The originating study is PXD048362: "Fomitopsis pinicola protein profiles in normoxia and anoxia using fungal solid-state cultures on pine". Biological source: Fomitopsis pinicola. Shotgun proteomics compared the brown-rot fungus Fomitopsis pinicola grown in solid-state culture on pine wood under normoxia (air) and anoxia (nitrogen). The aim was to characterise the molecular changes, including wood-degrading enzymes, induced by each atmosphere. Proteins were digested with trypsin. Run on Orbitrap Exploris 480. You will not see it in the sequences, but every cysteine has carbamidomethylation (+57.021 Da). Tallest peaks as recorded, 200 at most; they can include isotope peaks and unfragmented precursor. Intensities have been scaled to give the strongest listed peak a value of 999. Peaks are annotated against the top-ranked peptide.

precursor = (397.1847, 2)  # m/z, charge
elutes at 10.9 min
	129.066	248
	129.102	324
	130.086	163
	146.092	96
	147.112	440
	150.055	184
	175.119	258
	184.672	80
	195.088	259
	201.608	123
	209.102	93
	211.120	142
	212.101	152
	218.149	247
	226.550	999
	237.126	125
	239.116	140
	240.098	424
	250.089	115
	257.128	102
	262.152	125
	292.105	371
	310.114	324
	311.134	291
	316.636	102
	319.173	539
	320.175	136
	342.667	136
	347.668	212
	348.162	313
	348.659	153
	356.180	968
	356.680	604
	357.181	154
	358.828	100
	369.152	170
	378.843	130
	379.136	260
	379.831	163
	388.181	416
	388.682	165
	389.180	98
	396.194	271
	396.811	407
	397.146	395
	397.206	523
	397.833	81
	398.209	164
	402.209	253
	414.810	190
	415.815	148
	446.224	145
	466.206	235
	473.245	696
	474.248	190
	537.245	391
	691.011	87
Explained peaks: y1 +R (175.119) | y2 +S (262.152) | y3 +G (319.173) | y4 +M[Oxidation] (466.206) | y5 +A (537.245) | b2 +QQ (257.128) | y4-CH4SO (402.209) | y5-CH4SO (473.245) | b2-H2O (239.116) | b2-NH3 (240.098) | b3-NH3 (311.134) | p-H2O²⁺ (388.181) | y3 iso1 (320.175) | p-H2O²⁺ iso1 (388.682) | p-H2O²⁺ iso2 (389.180) | y5-CH4SO iso1 (474.248)
Proposed peptides: {"QQAM[Oxidation]GSR": "99%"}
Elemental formula: C29H52N12O12S
Theoretical neutral mass: 792.3548 Da
Cleavages seen: 5 of 6
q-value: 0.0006